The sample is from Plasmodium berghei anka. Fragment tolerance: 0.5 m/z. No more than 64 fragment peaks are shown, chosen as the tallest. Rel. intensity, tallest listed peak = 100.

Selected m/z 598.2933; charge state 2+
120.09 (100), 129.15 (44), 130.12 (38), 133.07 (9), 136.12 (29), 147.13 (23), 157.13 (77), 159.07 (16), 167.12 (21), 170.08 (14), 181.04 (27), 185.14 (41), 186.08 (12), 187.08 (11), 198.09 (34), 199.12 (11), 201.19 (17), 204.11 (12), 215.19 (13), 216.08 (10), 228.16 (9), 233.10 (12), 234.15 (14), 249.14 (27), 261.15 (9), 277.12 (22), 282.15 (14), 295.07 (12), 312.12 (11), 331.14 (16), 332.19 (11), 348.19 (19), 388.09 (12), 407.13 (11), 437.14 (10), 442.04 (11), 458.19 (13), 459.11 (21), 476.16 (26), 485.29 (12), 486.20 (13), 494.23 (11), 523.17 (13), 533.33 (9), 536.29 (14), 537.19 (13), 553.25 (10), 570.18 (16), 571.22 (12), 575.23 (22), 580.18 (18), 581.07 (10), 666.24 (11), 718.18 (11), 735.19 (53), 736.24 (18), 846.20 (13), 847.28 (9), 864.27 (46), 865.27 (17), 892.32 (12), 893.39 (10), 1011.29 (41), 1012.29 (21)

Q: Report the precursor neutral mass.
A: The value is 1194.572 Da, the product of (m/z − 1.00728) and 2.

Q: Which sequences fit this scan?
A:
  ALFEC[Carbamidomethyl]VQNSK [99%]

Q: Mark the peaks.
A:
- y1, 147.13
- y2, 234.15
- y3, 348.19
- y4, 476.16
- y5, 575.23
- y6, 735.19
- y7, 864.27
- y8, 1011.29
- b2, 185.14
- y1-H2O, 129.15
- y3-NH3, 331.14
- y4-H2O, 458.19
- y4-NH3, 459.11
- b2-H2O, 167.12
- a2, 157.13
- Imm-F, 120.09
- y6 iso1, 736.24
- y7 iso1, 865.27
- y8 iso1, 1012.29